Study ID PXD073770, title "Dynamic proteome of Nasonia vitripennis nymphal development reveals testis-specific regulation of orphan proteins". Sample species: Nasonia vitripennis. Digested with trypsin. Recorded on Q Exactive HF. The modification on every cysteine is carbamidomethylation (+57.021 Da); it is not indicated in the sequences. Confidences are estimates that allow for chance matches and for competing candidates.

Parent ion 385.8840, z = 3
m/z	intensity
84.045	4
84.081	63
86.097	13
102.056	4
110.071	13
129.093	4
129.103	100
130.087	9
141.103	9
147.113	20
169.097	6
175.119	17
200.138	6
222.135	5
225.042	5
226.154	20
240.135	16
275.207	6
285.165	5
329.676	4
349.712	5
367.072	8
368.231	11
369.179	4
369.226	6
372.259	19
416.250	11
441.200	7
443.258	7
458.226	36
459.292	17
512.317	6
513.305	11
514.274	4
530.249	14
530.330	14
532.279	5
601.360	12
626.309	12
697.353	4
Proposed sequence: KEEAPAASPKK 0.99
Matched intensity: 69%; Cleavages seen: 8 of 10; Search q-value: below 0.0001; Order not fixed by the main ion series: E2-A4
What each peak is:
y1 147.113
y2 275.207
y3 372.259
y4 459.292
y5 530.330
y6 601.360
y7 2+ 349.712
y10 2+ 514.274
b4 458.226
b6 626.309
b7 697.353
y1-H2O 129.103
y1-NH3 130.087
y5-H2O 512.317
y5-NH3 513.305
b2-H2O 240.135
b3-H2O 369.179
b4-NH3 441.200
imm E-H2O 84.045
imm K-NH3 84.081
imm E 102.056